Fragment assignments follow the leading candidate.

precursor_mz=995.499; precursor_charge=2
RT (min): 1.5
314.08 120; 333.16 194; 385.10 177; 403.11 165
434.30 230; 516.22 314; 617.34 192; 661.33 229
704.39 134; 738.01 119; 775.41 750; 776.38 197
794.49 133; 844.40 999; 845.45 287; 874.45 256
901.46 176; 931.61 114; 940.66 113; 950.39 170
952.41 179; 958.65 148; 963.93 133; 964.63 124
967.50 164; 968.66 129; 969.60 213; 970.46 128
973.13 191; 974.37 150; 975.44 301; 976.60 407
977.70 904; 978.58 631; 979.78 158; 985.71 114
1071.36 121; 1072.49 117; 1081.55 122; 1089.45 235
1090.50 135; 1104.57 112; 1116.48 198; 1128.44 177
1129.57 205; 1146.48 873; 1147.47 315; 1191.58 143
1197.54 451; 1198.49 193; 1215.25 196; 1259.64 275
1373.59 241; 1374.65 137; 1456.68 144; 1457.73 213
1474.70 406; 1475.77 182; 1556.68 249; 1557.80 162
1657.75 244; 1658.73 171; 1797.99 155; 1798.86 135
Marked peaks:
b3-H2O: 314.08
y3: 333.16
b4-H2O: 385.10
b4: 403.11
y4: 434.30
b5: 516.22
b6: 617.34
y6: 661.33
y14^2: 738.01
y7: 775.41
y7+i: 776.38
y15^2: 794.49
b8: 844.40
b8+i: 845.45
y8: 874.45
b9: 901.46
y9: 975.44
y10: 1089.45
y10+i: 1090.50
b11: 1116.48
y11: 1146.48
y11+i: 1147.47
b12-H2O: 1197.54
y12: 1259.64
y13: 1373.59
y13+i: 1374.65
y14-H2O: 1456.68
y14-NH3: 1457.73
y14: 1474.70
y14+i: 1475.77
b15: 1556.68
b15+i: 1557.80
b16: 1657.75
b16+i: 1658.73
Candidate sequences: {"FN(-nh3)SAITNLGNTVNNLTSAR": "likely"}

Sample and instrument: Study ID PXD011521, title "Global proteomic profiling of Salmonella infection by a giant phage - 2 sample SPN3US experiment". Enzymatic digestion was performed using trypsin. For these measurements the instrument was LTQ Orbitrap Velos. Fragment m/z values are accurate only to about 0.5.